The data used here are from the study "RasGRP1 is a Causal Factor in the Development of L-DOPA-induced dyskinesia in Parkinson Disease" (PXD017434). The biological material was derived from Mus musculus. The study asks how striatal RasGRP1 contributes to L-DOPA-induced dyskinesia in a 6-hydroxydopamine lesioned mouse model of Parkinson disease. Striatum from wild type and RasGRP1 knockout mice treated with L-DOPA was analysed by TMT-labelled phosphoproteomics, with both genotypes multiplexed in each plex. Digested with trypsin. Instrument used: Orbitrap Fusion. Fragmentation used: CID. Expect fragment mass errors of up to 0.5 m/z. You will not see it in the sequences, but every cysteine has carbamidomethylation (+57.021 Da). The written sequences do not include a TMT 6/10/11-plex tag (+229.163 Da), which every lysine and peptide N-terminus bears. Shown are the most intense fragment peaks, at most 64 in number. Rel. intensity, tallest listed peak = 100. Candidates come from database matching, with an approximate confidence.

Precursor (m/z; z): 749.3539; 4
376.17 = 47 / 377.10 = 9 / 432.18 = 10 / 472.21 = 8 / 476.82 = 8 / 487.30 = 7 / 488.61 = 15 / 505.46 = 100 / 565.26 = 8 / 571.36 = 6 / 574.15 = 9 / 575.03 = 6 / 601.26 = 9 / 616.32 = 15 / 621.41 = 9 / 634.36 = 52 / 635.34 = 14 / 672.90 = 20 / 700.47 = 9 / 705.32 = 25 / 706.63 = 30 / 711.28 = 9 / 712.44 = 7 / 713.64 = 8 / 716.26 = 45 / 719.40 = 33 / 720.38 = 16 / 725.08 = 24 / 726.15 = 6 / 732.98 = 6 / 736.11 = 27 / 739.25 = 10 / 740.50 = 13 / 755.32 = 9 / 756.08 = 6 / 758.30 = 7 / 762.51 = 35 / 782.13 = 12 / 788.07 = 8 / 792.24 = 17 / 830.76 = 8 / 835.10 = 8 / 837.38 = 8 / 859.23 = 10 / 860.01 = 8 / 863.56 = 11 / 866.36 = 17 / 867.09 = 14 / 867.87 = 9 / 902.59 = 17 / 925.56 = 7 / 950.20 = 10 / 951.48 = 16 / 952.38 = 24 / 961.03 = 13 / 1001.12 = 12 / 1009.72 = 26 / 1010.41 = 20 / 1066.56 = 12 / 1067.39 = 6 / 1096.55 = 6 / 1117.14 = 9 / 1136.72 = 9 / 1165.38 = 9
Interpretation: YVEDTDGSS[+79.9663]PEDLMAVLTGAEEK
Match probability: 90%
Other possibilities: YVEDTDGS[+79.9663]SPEDLMAVLTGAEEK - 10%
Same sequence; the site is what is uncertain.
PTMs: phosphorylation on S9 | Elemental formula: C119[13C]8H203N26[15N]2O50PS | Mass error: -0.2 ppm | Bonds covered: 12 of 22 | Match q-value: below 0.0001 | Protein match: Reticulon-3 (Rtn3, Q9ES97) | Taxon: Mus musculus
Fragment assignments, assuming the first:
376.17 y1
377.10 y1 isotope
432.18 y6 2+
487.30 y2-H2O
505.46 y2
616.32 y3-H2O
621.41 b3
634.36 y3
635.34 y3 isotope
705.32 y4
725.08 p-H3PO4 4+
762.51 y5
837.38 b5
859.23 b13 2+
863.56 y6
866.36 y14 2+
950.20 y15 2+
951.48 b15-H2O 2+
952.38 b6
1001.12 b16-H2O 2+
1066.56 b17 2+
1117.14 b18 2+
1136.72 b19-H2O 2+
1165.38 b9-H3PO4